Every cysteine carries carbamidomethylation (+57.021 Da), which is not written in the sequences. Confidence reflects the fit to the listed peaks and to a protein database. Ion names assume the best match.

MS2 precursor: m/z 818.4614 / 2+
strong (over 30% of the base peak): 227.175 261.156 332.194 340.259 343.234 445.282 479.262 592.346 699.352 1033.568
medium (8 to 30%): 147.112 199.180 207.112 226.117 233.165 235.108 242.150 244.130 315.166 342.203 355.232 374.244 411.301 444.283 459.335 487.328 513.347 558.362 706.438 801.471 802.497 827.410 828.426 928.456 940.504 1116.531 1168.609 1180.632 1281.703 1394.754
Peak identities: 699.352 [y6] | 827.410 [y7 +Q] | 940.504 [y8 +L] | 1168.609 [y10 +DI] | 1281.703 [y11 +L] | 1394.754 [y12 +L] | 242.150 [b2 +QL] | 355.232 [b3 +L]
Best hit: QLLLDILQPQQNGR [high]
PTMs: none
Formula: C71H122N22O22
Intensity explained: 15%
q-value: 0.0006
From protein: Phosphorylase b kinase regulatory subunit beta (PHKB, Q93100)
Taxon: Homo sapiens

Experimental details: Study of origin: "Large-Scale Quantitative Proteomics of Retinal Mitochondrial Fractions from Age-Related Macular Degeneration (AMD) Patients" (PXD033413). Species: Homo sapiens. Recorded for this sample: material: retinal pigment epithelium, organelle-enriched fraction; clinical group: early AMD (Minnesota Grading System stage 2). Protease: trypsin. The spectra were recorded on Orbitrap Fusion Lumos.